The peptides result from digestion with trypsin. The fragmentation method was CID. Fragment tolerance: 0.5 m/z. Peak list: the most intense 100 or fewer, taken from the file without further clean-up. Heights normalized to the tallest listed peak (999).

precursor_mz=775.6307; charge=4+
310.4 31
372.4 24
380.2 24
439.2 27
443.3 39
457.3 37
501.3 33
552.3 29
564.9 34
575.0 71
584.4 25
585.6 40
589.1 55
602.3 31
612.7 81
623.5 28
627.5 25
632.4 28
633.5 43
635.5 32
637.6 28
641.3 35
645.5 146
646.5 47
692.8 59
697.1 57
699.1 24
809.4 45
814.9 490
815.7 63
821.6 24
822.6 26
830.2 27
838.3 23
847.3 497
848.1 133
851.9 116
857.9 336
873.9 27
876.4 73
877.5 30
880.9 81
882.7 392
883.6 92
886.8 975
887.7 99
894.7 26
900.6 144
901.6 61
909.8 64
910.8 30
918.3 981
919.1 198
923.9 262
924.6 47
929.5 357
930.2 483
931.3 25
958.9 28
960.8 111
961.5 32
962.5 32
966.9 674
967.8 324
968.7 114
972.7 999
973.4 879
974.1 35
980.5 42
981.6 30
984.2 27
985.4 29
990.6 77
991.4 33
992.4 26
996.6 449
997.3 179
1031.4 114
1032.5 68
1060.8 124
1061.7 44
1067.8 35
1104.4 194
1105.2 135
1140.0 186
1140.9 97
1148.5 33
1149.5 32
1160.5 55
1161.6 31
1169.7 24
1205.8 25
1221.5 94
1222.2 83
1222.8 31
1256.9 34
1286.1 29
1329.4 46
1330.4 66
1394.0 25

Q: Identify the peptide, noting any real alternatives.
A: LAEESEYASWVAAYGFRPNHFTVNVNK [0.99]

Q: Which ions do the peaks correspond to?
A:
y10+ 1169.7
y14++ 847.3
y15++ 882.7
y16++ 918.3
y16+++ 612.7
y17+++ 645.5
y18++ 1060.8
y19++ 1104.4
y21++ 1221.5
y22+++ 857.9
y23+++ 886.8
y24+++ 929.5
y25+++ 972.7
y26+++ 996.6
b4+ 443.3
b9+ 980.5
b6-H2O+ 641.3
b10-H2O+ 1148.5
b15++ or y21+++ 814.9
b20++ or y20++ 1140.0
b9+ isotope 981.6

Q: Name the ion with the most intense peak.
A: m/z 972.7, ion y25+++, the last 25 residues (EESEYASWVAAYGFRPNHFTVNVNK), charge 3+.